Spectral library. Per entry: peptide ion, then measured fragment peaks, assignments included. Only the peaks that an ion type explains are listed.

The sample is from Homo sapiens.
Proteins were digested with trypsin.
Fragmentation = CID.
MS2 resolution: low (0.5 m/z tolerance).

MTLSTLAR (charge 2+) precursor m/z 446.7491
157.07;135 [y1-H2O] | 205.06;197 [a2] | 233.02;260 [b2] | 246.15;23 [y2] | 330.74;26 [y6++] | 346.09;119 [b3] | 359.24;35 [y3] | 433.25;29 [b4] |
434.44;10 [b4 isotope] | 437.75;215 [prec-H2O++] | 460.30;63 [y4] | 547.34;303 [y5] | 548.32;18 [y5 isotope] | 642.47;22 [y6-H2O] | 660.45;999 [y6] | 661.48;75 [y6 isotope] |
690.38;21 [a7]
Assignment confidence: 0.98